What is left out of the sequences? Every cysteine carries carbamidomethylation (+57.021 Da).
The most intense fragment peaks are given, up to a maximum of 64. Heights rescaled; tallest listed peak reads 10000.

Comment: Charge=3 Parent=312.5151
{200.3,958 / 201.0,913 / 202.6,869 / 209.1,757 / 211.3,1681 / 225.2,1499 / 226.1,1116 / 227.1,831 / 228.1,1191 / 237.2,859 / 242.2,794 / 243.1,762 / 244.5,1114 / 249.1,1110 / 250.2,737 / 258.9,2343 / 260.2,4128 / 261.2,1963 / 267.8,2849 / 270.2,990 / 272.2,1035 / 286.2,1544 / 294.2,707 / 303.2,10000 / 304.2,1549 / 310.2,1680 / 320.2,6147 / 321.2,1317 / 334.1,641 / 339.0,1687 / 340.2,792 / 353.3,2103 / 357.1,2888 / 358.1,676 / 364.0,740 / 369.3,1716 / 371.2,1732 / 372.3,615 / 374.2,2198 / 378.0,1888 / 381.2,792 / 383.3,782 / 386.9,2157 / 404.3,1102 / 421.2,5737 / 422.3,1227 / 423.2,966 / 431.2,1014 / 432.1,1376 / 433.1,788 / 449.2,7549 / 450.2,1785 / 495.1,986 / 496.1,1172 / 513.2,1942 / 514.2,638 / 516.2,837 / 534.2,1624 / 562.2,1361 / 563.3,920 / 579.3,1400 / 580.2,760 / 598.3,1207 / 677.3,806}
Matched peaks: [(260.2, "y(2)"), (374.2, "y(3)"), (244.5, "y(4)++"), (320.2, "b(2)"), (449.2, "b(3)"), (225.2, "b(3)++"), (562.2, "b(4)"), (339.0, "b(5)++"), (242.2, "y(2)-H2O"), (303.2, "b(2)-NH3"), (421.2, "a(3)"), (450.2, "b(3) M+1")]
Ranked matches: {"YRELNLK": 0.95}
PTMs: none | Theoretical neutral mass: 934.5236 Da | Explained intensity: 41% | From protein: Uncharacterized protein YusI (yusI, O32175) | Precursor neutral mass: 934.523 Da | Residues whose order the peaks leave open: Y1-R2, L6-K7

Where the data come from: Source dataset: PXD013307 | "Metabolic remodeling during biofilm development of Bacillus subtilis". Organism(s): Bacillus subtilis subsp. subtilis NCIB 3610 = ATCC 6051 = DSM 10. Recorded for this sample: strain: NCIB 3610; material: pellicle biofilm cells; time: 28 h. The proteins had been digested by trypsin. For these spectra the fragmentation method was HCD. Low-resolution MS/MS; allow 0.5 m/z on fragment masses.